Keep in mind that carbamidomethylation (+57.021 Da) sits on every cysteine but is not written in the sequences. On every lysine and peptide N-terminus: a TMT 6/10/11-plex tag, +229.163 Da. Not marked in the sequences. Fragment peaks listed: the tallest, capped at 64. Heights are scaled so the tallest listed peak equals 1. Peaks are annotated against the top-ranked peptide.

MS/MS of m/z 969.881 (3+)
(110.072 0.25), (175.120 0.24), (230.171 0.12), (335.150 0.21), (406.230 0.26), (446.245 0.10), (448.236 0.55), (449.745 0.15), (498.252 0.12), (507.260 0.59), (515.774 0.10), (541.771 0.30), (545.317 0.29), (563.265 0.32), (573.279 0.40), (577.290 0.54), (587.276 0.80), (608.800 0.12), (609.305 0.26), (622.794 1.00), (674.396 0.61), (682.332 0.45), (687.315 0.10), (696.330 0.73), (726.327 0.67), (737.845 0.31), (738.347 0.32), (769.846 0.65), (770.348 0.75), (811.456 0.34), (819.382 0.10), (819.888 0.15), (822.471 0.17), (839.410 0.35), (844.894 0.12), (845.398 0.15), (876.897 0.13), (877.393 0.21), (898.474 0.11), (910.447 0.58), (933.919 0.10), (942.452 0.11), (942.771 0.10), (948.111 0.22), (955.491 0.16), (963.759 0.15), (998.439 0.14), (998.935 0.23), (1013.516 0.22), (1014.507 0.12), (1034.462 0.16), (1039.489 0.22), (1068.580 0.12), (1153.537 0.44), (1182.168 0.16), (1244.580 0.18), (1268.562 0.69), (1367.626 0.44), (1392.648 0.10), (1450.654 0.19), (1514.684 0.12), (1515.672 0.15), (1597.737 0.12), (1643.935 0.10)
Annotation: 1643.94 (y10); 822.47 (y10²⁺); 1182.17 (y17²⁺); 446.25 (b2 +SE); 545.32 (b3 +V); 955.49 (b7); 1068.58 (b8 +I); 230.17 (whole tag)
Matches:
* SEVPPTDIPVPEVTEPKEEK - probable
Modified residues: only the fixed ones | Chemical formula: C122[13C]12H218N25[15N]3O42 | Theoretical neutral mass: 2906.6097 Da | Intensity explained: 7% | Bond coverage: 5 of 19 | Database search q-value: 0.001 | From protein: Glucosidase 2 subunit beta (Prkcsh, F7EM53) | Position in protein: 281-300 | Precursor neutral mass: 2906.621 Da | Order taken from the database: S1-E2, P4-D7, P9-V10, P11-K20

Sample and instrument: Sample origin: Rattus norvegicus. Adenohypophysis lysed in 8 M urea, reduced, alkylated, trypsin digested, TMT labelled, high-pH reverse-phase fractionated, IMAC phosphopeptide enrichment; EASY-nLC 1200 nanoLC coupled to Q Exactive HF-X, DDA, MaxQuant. Recorded for this sample: material: adenohypophysis; multiplexed conditions: negative control and GnRH (gonadorelin) treated. Cleavage enzyme: trypsin. Ion dissociation was performed by HCD.